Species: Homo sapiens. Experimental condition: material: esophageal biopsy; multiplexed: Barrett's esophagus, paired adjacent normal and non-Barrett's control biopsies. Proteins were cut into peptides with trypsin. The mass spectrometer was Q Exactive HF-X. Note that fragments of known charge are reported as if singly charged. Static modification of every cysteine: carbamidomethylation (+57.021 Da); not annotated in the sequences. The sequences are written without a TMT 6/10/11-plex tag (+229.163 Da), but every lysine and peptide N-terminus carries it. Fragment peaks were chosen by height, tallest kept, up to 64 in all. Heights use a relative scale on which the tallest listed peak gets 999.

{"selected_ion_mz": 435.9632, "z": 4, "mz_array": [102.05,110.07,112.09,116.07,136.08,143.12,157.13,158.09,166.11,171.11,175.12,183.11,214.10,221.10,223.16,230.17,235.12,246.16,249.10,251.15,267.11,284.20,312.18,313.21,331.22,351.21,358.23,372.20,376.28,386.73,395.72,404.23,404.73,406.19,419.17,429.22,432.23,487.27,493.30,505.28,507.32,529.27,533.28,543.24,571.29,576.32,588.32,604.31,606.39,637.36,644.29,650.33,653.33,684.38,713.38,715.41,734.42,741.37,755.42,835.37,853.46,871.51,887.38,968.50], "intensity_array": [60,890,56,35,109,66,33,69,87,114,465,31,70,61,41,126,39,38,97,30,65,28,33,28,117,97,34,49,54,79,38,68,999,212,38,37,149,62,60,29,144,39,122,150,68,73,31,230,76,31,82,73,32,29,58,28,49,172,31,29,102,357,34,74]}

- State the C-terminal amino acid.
  Arginine, i.e. R.

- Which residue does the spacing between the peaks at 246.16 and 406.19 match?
  The two peaks differ by 160.03; this matches cysteine (C) with carbamidomethylation, residue mass 160.03.

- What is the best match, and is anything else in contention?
  SDTAHLNETHCAR 0.99

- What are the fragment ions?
  imm E at 102.05, imm H at 110.07, imm R-NH3 at 112.09, y1-NH3 at 158.09, y1 at 175.12, HL-CO internal at 223.16, cleaved tag at 230.17, y2 at 246.16, HL internal at 251.15, y3 at 406.19, b2 at 432.23, a3 at 505.28, b3 at 533.28, y4 at 543.24, a4 at 576.32, b4 at 604.31, y5 at 644.29, a5 at 713.38, b5 at 741.37, y7 at 887.38, b7 at 968.50

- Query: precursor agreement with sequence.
  The error is +1.4 ppm, given a calculated m/z of 435.9626.

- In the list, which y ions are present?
  y1, y2, y3, y4, y5 and y7.